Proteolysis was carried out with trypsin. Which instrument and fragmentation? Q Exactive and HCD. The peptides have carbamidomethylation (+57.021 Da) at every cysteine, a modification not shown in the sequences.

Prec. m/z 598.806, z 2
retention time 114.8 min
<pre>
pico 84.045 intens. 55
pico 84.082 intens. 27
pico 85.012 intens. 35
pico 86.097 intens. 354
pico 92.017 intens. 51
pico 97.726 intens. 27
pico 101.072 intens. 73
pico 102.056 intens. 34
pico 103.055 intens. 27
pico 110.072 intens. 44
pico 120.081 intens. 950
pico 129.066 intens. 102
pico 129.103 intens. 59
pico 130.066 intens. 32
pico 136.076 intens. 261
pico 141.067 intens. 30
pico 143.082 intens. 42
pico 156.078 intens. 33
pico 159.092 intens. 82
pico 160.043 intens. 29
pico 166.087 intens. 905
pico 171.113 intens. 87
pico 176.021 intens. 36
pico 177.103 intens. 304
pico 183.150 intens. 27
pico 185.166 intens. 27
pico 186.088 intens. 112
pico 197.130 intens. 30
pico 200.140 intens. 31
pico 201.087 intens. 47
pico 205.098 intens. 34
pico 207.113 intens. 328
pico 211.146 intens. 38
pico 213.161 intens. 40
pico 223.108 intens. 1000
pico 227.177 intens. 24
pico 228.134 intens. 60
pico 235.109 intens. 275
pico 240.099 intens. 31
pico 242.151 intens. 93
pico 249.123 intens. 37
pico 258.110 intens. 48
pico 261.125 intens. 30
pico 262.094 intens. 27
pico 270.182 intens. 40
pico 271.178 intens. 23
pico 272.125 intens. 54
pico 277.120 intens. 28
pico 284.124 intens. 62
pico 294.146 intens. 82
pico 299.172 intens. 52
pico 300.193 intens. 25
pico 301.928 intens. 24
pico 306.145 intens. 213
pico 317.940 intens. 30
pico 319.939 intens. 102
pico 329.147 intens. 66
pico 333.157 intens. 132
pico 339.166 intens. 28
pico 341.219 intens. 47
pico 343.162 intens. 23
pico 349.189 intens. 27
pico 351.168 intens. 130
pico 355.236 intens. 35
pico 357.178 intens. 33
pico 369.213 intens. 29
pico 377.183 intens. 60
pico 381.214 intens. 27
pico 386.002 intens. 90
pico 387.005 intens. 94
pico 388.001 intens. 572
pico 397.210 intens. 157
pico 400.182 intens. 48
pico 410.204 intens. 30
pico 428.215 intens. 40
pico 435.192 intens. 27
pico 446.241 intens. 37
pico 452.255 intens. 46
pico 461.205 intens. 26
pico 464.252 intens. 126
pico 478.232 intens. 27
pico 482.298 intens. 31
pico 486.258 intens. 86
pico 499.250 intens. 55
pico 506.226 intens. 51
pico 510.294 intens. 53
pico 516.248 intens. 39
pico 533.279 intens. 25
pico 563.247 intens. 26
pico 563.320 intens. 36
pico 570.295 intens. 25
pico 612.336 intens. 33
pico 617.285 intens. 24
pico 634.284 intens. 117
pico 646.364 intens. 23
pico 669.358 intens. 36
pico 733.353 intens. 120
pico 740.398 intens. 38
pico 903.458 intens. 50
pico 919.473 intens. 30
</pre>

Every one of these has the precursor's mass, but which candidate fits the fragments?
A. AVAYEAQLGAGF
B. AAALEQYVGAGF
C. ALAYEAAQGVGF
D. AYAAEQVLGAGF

Which one? D, AYAAEQVLGAGF. Matched b and y ions stand at 9 for A, 6 for B, 2 for C and 13 for D.

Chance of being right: 0.99
Assigned peaks: y2 (223.108), imm. F (120.081), y1 (166.087), imm. L/I (86.097), a2 (207.113), b2 (235.109), imm. Y (136.076), b3 (306.145), y4-18 (333.157), y4 (351.168), y5 (464.252), b7 (733.353), b6 (634.284), int(GAG) (186.088), int(GA) (129.066), int(LGA) (242.151), int(LG) (171.113), y3 (294.146), imm. Q (101.072), int(AEQ) (329.147), b4 (377.183), int(QV) (228.134), imm. E-18 (84.045), int(AAE) (272.125), int(LGAG) (299.172), b5 (506.226), b9 (903.458), int(AAEQ) (400.182), int(EQ) (258.110), int(AE) (201.087), int(QVL) (341.219), int(AA) (143.082), int(VL) (213.161), int(VLG) (270.182), int(AEQV) (428.215), y6 (563.320), y2-18 (205.098), imm. E (102.056), int(EQV) (357.178), int(EQ-18) (240.099), int(QV-28) (200.140), int(EQV-18) (339.166), int(YAAE) (435.192), a5 (478.232), a4 (349.189), int(VL-28) (185.166)